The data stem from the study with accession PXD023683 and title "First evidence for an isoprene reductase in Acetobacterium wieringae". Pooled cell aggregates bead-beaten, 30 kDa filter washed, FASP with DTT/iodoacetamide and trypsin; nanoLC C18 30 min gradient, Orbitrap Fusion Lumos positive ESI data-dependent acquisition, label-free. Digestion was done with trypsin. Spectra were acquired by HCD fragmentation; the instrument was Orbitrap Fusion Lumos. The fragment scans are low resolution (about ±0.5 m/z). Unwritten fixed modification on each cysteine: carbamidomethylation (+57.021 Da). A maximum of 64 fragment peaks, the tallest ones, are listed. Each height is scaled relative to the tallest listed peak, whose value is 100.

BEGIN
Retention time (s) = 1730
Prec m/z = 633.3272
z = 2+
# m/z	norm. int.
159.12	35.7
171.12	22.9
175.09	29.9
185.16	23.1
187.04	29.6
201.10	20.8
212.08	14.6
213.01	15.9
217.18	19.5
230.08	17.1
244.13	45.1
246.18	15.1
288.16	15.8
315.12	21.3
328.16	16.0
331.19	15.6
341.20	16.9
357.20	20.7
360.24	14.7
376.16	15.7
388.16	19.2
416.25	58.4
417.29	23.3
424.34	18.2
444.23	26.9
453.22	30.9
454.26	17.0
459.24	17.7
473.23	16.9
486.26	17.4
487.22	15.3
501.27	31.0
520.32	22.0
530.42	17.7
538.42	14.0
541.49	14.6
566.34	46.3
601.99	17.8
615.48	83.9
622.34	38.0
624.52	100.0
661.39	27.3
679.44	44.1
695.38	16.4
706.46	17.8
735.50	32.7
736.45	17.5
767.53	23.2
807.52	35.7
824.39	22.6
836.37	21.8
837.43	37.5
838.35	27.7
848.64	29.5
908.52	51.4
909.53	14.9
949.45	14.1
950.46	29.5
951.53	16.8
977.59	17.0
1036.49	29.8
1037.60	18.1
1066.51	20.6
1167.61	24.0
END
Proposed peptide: QTQTQLLYDR
Confidence: 0.99
Theoretical neutral mass: 1264.6412 Da; Mass error: -1.0 ppm; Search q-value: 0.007; Neutral mass: 1264.640 Da
Peaks accounted for:
175.09  y1
212.08  b2-H2O
230.08  b2
341.20  b3-NH3
453.22  y3
459.24  b4
566.34  y4
624.52  parent-H2O++
661.39  y5-H2O
679.44  y5
807.52  y6
908.52  y7
909.53  y7 isotope
1036.49  y8
1037.60  y8 isotope